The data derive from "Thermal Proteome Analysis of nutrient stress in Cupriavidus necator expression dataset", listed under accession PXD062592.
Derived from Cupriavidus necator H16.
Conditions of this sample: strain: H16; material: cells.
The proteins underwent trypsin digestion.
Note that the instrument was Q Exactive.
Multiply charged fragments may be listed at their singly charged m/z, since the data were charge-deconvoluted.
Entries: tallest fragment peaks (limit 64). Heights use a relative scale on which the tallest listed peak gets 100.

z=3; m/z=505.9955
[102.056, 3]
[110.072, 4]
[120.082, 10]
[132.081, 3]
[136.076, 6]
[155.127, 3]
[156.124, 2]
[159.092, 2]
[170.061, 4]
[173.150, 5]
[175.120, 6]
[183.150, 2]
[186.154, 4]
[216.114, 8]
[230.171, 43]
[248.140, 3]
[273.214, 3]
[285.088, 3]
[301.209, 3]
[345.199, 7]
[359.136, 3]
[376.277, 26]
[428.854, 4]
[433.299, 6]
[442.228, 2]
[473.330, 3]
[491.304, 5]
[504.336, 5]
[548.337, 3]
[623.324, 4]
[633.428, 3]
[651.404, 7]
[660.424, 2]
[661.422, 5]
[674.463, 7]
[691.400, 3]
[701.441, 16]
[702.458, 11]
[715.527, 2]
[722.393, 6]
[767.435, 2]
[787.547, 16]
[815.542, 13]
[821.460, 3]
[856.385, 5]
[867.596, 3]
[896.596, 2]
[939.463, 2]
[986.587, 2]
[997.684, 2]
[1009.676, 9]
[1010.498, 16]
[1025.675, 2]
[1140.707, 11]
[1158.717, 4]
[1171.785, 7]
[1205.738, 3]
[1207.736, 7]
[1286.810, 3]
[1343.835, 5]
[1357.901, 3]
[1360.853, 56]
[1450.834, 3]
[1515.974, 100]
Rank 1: [TMT6plex]-DK[TMT6plex]LPLDK[TMT6plex]
Confidence in the match: high
PTMs: a TMT 6/10/11-plex tag on the N-terminus, a TMT 6/10/11-plex tag on K2 and a TMT 6/10/11-plex tag on K7; Molecular formula: C61[13C]12H125N12[15N]3O18; Calculated mass: 1514.9641 Da; Precursor mass error: +0.4 ppm; Bond coverage: 5 of 6; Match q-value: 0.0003; Protein's organism: Cupriavidus necator; Measured neutral mass: 1514.965 Da; Specificity: one end was not made by the enzyme; Order taken from the database: P4-L5
Labelled peaks:
[102.056, 3] [none]
[110.072, 4] [none]
[120.082, 10] [none]
[132.081, 3] [none]
[136.076, 6] [none]
[155.127, 3] [none]
[156.124, 2] [none]
[159.092, 2] [none]
[170.061, 4] [none]
[173.150, 5] [none]
[175.120, 6] [none]
[183.150, 2] [none]
[186.154, 4] [none]
[216.114, 8] [none]
[230.171, 43] [cleaved tag]
[248.140, 3] [none]
[273.214, 3] [none]
[285.088, 3] [none]
[301.209, 3] [none]
[345.199, 7] [b1]
[359.136, 3] [none]
[376.277, 26] [y1]
[428.854, 4] [none]
[433.299, 6] [none]
[442.228, 2] [none]
[473.330, 3] [none]
[491.304, 5] [y2]
[504.336, 5] [b5-H2O++]
[548.337, 3] [none]
[623.324, 4] [none]
[633.428, 3] [none]
[651.404, 7] [none]
[660.424, 2] [none]
[661.422, 5] [none]
[674.463, 7] [a2]
[691.400, 3] [none]
[701.441, 16] [y4]
[702.458, 11] [b2]
[715.527, 2] [none]
[722.393, 6] [none]
[767.435, 2] [none]
[787.547, 16] [a3]
[815.542, 13] [b3]
[821.460, 3] [none]
[856.385, 5] [none]
[867.596, 3] [none]
[896.596, 2] [none]
[939.463, 2] [none]
[986.587, 2] [none]
[997.684, 2] [a5]
[1009.676, 9] [none]
[1010.498, 16] [none]
[1025.675, 2] [b5]
[1140.707, 11] [b6]
[1158.717, 4] [none]
[1171.785, 7] [y6]
[1205.738, 3] [none]
[1207.736, 7] [none]
[1286.810, 3] [none]
[1343.835, 5] [none]
[1357.901, 3] [none]
[1360.853, 56] [none]
[1450.834, 3] [none]
[1515.974, 100] [precursor]